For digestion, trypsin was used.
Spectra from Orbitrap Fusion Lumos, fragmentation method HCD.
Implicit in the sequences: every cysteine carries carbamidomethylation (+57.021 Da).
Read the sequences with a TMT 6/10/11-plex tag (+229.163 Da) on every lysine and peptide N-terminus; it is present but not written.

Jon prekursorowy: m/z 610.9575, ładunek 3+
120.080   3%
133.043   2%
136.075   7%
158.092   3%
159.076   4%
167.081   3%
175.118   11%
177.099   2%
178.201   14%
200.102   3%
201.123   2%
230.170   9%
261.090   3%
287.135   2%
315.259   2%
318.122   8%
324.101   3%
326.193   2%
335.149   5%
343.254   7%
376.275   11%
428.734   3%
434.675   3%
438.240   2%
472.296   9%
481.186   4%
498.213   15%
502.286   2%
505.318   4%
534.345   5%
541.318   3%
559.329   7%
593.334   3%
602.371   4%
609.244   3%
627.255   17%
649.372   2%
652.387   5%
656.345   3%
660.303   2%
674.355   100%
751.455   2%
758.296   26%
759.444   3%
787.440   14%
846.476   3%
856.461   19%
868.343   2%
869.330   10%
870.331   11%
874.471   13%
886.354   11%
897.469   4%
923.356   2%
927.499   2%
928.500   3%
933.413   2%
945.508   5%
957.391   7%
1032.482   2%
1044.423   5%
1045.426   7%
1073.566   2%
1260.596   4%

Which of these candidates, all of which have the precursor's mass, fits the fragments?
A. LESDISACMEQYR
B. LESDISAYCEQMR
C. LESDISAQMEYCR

Candidate C. Ion matches (b and y): 11 for A, 11 for B and 16 for C.

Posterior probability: 99%
Peak assignments: 674.355 (b4), 758.296 (y5), 856.461 (b6-H2O), 627.255 (y4), 498.213 (y3), 787.440 (b5), 874.471 (b6), 175.118 (y1), 870.331 (y6-NH3+i), 886.354 (y6), 869.330 (y6-NH3), 230.170 (tag ion), 472.296 (b2), 318.122 (y2-NH3), 136.075 (immonium Y), 957.391 (y7), 559.329 (b3), 343.254 (b1), 1045.426 (y8+i), 1044.423 (y8), 945.508 (b7), 335.149 (y2), 481.186 (y3-NH3), 159.076 (int(SA)), 541.318 (b3-H2O), 200.102 (int(AQ)), 609.244 (y4-H2O), 656.345 (b4-H2O), 261.090 (int(ME)), 324.101 (int(YC)), 434.675 (y6-H2O^2), 158.092 (y1-NH3), 759.444 (a5), 846.476 (a6), 201.123 (int(IS)), 868.343 (y6-H2O), 315.259 (a1), 133.043 (immonium C(cam)), 1073.566 (b8), 927.499 (b7-H2O), 287.135 (int(SAQ))